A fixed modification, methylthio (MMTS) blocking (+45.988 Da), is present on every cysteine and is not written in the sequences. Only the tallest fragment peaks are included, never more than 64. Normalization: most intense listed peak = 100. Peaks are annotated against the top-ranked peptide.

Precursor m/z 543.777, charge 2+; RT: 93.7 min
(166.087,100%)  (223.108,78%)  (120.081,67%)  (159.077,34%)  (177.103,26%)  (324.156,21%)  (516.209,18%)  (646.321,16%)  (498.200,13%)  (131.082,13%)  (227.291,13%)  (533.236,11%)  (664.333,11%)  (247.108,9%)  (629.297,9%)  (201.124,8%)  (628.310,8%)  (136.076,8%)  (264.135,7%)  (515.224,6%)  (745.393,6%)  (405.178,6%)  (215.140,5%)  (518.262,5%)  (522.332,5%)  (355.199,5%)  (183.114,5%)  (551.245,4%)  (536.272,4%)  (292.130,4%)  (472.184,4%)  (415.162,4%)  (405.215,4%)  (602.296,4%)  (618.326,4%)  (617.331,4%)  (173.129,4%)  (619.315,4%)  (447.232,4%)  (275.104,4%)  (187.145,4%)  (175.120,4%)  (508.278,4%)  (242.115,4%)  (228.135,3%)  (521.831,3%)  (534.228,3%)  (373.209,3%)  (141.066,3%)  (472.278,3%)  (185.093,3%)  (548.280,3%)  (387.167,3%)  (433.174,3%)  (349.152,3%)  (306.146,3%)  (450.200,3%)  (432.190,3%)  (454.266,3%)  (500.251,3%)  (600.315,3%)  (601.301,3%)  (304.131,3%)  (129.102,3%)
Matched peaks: 120.08 is immonium F | 131.08 is int. GT-CO | 136.08 is immonium Y | 141.07 is int. GT-H2O | 159.08 is int. GT | 166.09 is y1 | 173.13 is int. VT-CO | 183.11 is int. VT-H2O | 187.15 is int. TL-CO | 201.12 is int. VT | 215.14 is int. TL | 223.11 is y2 | 264.14 is a2 | 275.10 is b2-NH3 | 292.13 is b2 | 306.15 is y3-H2O | 324.16 is y3 | 349.15 is b3 | 373.21 is int. GTTL | 405.22 is y4-H2O | 432.19 is b4-H2O | 433.17 is b4-NH3 | 450.20 is b4 | 533.24 is b5-H2O | 551.25 is b5 | 646.32 is b6-H2O | 664.33 is b6 | 745.39 is b7-H2O
Ranking:
- QYGTTLVTGF (confidence 0.99)
Molecular formula: C50H75N11O16; Monoisotopic mass: 1085.5393 Da; Intensity explained: 68%; Backbone bonds with an ion: 8 of 9; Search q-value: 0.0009; Specificity: one end was not made by the enzyme; Order not shown by the fragments: Q1-Y2

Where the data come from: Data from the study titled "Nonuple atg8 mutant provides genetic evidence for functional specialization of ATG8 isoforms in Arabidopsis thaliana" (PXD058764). The sample analysed here came from Arabidopsis thaliana. Protease: trypsin. The measurements used Orbitrap Exploris 480 as the mass spectrometer and HCD for fragmentation.